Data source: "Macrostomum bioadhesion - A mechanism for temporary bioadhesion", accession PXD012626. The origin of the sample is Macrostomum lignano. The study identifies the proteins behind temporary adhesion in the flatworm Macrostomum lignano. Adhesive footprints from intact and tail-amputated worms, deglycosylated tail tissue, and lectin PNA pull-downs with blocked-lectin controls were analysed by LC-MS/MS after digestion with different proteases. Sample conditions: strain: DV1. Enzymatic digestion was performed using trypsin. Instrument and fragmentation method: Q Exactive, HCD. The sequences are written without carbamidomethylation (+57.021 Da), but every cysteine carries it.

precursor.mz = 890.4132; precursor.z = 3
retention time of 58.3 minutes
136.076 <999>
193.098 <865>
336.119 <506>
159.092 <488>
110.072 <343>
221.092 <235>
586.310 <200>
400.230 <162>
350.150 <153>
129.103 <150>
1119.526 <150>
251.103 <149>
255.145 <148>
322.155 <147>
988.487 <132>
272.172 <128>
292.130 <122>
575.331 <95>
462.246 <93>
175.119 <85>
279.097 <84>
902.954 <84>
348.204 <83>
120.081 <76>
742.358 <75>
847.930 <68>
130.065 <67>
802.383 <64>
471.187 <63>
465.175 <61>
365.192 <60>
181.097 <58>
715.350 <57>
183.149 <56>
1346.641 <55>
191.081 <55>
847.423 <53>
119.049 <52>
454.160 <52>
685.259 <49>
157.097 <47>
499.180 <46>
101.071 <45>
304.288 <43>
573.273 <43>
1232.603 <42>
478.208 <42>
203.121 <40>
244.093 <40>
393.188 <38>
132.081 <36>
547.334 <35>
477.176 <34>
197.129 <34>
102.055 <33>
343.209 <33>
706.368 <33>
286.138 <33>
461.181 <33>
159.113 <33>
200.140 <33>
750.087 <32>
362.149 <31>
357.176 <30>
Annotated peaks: imm. Y at 136.076 | a2 at 193.098 | b3 at 336.119 | imm. W at 159.092 | imm. H at 110.072 | b2 at 221.092 | y5 at 586.310 | y4 at 400.230 | YW internal at 350.150 | y10 at 1119.526 | YD-CO internal at 251.103 | y2-NH3 at 255.145 | YW-CO internal at 322.155 | y9 at 988.487 | y2 at 272.172 | YQ internal at 292.130 | PLHNI internal at 575.331 | PLHN internal at 462.246 | y1 at 175.119 | YD internal at 279.097 | y16-NH3(2+) at 902.954 | PLH internal at 348.204 | y13(2+) at 742.358 | y15(2+) 13C at 847.930 | y7 at 802.383 | a4 at 471.187 | DYW internal at 465.175 | LHN internal at 365.192 | y6 at 715.350 | y12 at 1346.641 | y15(2+) at 847.423 | b5 at 685.259 | b4 at 499.180 | imm. Q at 101.071 | y11 at 1232.603 | WYQ internal at 478.208 | y7-NH3(2+) at 393.188 | imm. E at 102.055 | y3 at 343.209 | PLHNIM internal at 706.368
Proposed peptide: GYDYWYQPLHNIMVSSEWGAPR
Probability correct: 99%
Elemental formula: C124H169N31O34S
Theoretical neutral mass: 2668.2169 Da
Error: +0.3 ppm
Cleavages seen: 17 of 21
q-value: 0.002
Neutral mass: 2668.218 Da
Peptide ends: one end was not made by the enzyme
Residues whose order the peaks leave open: G1-Y2, Y6-Q7, P8-L9, V14-S15